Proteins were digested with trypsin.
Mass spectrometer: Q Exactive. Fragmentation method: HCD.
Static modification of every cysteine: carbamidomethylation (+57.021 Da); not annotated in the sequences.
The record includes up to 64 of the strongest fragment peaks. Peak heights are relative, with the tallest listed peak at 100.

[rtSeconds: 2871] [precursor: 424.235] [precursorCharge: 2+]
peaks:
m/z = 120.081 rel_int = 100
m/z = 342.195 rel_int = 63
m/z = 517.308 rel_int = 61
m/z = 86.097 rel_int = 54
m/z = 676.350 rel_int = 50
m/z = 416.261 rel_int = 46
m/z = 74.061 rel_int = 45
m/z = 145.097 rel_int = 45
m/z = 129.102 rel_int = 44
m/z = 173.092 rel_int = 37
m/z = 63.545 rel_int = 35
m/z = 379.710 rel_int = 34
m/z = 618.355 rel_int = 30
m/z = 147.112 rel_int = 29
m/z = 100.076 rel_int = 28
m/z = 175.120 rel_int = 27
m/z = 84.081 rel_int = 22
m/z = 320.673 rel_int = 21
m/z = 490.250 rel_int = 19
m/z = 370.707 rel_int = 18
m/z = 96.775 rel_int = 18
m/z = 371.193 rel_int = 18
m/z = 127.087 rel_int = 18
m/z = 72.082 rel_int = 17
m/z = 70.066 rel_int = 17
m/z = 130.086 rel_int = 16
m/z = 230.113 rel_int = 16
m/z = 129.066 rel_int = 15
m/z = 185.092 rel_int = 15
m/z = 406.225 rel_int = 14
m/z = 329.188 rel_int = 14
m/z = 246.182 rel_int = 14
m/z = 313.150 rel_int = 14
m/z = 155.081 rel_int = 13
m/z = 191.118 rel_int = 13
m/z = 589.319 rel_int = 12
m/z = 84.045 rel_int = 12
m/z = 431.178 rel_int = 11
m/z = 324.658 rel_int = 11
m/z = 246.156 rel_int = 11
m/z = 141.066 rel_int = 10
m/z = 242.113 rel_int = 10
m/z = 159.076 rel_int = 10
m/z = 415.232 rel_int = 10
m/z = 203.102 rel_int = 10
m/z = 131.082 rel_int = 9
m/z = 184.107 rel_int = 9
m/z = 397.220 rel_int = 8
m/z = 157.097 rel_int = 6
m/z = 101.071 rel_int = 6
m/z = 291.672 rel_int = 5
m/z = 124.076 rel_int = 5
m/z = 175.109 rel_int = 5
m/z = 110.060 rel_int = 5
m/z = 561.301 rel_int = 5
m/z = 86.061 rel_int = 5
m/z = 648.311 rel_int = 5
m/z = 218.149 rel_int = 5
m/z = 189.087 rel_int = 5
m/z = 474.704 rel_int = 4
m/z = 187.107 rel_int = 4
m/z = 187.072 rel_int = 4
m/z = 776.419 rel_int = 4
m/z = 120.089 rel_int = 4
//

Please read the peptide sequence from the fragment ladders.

Precursor record: m/z 424.235 | charge 2+ | neutral mass 846.455 Da.

y series, C-terminal end first, starting from the mass of water plus a proton (19.018):
y1 175.120: +156.102 = R
y2 246.156: +71.036 = A
y4 416.261: +170.105 = tentatively A + V, or G + L/I, order unknown
y5 517.308: +101.047 = T
y6 618.355: +101.047 = T
y8 776.419: +158.064 = tentatively A + S, or G + T, order unknown
The gap from the last y ion to the whole peptide (MH+) is 71.04, which corresponds to A

b-ion ladder, read starting at the N-terminus, from a single proton (1.007):
b 129.066: +128.059 = tentatively Q, or A + G, order unknown
b 230.113: +101.047 = T

From b 129.066, y 776.419 and the neutral mass: 57.01 = G

Result: AGTTT(170.105 Da)AR, incomplete where a mass is shown.

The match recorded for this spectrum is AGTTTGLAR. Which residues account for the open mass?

GL accounts for the 170.105 gap (calc. 170.106).
Calculated mass 846.456 Da; observed 846.455 Da.

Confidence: confident
Assigned peaks:
imm T 74.06
imm L/I 86.10
a2 101.07
b2 129.07
y1 175.12
b3 230.11
y2 246.16
b4-18 313.15
y8-18^2 379.71
precursor-18^2 415.23
y4 416.26
y5 517.31
y6 618.36
y8 776.42